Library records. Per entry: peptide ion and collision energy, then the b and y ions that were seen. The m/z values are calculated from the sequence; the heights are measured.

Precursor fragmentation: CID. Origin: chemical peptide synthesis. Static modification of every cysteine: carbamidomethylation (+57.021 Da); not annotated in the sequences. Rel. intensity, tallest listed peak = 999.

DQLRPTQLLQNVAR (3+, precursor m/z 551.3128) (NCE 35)
175.12 10 [y1] | 244.09 60 [b2] | 246.16 50 [y2] | 294.17 30 [y5++]
345.22 50 [y3] | 350.71 70 [y6++] | 357.18 20 [b3] | 407.25 40 [y7++]
420.22 120 [b7++] | 459.27 200 [y4] | 476.76 509 [b8++] | 513.28 50 [b4]
533.31 999 [b9++] | 570.33 120 [y10++] | 587.33 599 [y5] | 597.34 140 [b10++]
648.38 70 [y11++] | 654.36 50 [b11++] | 700.41 160 [y6] | 703.89 150 [b12++]
704.92 260 [y12++] | 711.38 30 [b6] | 739.41 80 [b13++] | 813.49 70 [y7]
839.44 70 [b7] | 952.52 100 [b8] | 1065.61 30 [b9]

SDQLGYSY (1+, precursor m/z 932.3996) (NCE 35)
331.12 30 [b3] | 432.18 10 [y3] | 444.21 100 [b4] | 489.20 20 [y4]
501.23 110 [b5] | 602.28 170 [y5] | 664.29 999 [b6] | 730.34 90 [y6]
751.33 739 [b7]

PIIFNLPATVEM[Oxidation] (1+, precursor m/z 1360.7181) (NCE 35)
471.30 20 [b4] | 495.21 30 [y4] | 585.34 60 [b5] | 663.30 999 [y6]
698.42 519 [b6] | 776.39 230 [y7] | 795.48 60 [b7] | 866.51 200 [b8]
890.43 70 [y8] | 967.56 240 [b9] | 1037.50 150 [y9] | 1066.63 430 [b10]
1150.58 90 [y10] | 1195.67 519 [b11]

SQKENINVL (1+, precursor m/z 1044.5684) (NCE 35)
473.24 90 [b4] | 572.34 30 [y5] | 587.28 70 [b5] | 700.36 400 [b6]
701.38 30 [y6] | 814.41 110 [b7] | 829.48 170 [y7] | 913.47 999 [b8]

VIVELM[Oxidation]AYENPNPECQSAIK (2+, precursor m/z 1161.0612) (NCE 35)
418.27 30 [y4] | 546.32 20 [y5] | 554.35 20 [b5] | 701.39 60 [b6]
706.36 70 [y6] | 772.43 150 [b7] | 835.40 20 [y7] | 884.39 20 [y15++]
932.45 430 [y8] | 935.49 230 [b8] | 940.93 60 [y16++] | 1005.45 50 [y17++]
1046.49 150 [y9] | 1054.98 70 [y18++] | 1064.53 390 [b9] | 1111.53 30 [y19++]
1143.55 999 [y10] | 1178.58 270 [b10] | 1257.59 689 [y11] | 1275.63 50 [b11]
1386.63 280 [y12] | 1389.67 160 [b12] | 1486.72 20 [b13] | 1549.70 190 [y13]
1615.77 50 [b14] | 1620.73 120 [y14] | 1767.77 60 [y15] | 1775.80 20 [b15]
1880.85 10 [y16] | 1903.86 40 [b16] | 1990.89 30 [b17]